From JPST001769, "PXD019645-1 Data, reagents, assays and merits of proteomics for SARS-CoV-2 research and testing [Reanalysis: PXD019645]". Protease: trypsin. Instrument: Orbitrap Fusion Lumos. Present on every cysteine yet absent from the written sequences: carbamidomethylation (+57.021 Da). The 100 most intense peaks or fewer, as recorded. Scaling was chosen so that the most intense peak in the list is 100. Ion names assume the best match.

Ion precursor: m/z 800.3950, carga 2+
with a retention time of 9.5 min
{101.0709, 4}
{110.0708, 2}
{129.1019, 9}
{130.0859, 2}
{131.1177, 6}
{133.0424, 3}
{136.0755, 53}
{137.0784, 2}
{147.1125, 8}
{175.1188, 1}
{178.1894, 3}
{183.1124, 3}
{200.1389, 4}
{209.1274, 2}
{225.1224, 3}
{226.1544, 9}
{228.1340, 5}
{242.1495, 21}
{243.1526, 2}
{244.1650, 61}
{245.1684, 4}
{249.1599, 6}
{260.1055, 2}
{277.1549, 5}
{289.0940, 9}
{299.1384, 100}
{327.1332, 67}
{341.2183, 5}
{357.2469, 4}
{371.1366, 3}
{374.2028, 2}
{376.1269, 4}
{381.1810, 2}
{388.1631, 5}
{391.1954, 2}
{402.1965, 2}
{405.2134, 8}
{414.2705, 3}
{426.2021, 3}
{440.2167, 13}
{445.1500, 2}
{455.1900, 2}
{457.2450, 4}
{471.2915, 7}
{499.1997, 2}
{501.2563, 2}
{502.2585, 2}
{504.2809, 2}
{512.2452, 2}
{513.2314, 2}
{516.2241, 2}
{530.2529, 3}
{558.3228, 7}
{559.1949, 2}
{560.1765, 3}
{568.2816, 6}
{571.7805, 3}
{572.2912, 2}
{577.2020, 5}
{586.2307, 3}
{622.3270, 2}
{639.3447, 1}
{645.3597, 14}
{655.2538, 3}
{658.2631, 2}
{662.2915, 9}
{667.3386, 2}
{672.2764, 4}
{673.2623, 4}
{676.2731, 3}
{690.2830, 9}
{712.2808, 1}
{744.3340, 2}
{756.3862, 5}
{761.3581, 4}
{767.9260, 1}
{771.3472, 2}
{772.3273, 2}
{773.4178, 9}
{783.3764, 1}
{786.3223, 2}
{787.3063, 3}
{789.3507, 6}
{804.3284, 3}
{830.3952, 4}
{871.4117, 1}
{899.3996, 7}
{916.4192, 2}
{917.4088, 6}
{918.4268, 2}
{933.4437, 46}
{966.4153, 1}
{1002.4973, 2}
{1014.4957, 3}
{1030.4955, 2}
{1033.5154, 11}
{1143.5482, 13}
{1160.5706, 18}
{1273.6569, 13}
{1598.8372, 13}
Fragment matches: 101.0709 imm(Q), 129.1019 y1-18, 130.0859 y1-17, 133.0424 imm(C(cam)), 136.0755 imm(Y), 137.0784 imm(Y) M+1, 147.1125 y1, 200.1389 internal-QV-28, 226.1544 y2-18, 228.1340 internal-QV, 242.1495 internal-LQ, 243.1526 internal-LQ M+1, 244.1650 y2, 245.1684 y2 M+1, 249.1599 internal-YL-28, 260.1055 internal-VC, 277.1549 internal-YL, 289.0940 internal-CQ, 299.1384 a2, 327.1332 b2, 341.2183 internal-LQV, 357.2469 y3, 376.1269 internal-CQS, 388.1631 internal-QVC, 405.2134 internal-YLQ, 414.2705 y4, 440.2167 b3, 471.2915 y5, 504.2809 internal-YLQV, 516.2241 internal-QVCQ, 558.3228 y6, 571.7805 y11-18^2, 639.3447 a5, 645.3597 y7, 667.3386 b5, 756.3862 y8-17, 773.4178 y8, 916.4192 y9-17, 933.4437 y9, 1014.4957 y10-18, 1143.5482 y11-17, 1160.5706 y11, 1273.6569 y12
First choice: YYLQVCQSSGGIPK
Confidence: 99%
Formula: C71H110N18O22S
Mass error: -0.5 ppm
Intensity explained: 75%
Cleavages seen: 11 of 13
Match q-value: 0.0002
Measured neutral mass: 1598.775 Da
Stretches of unproven order: Q4-V5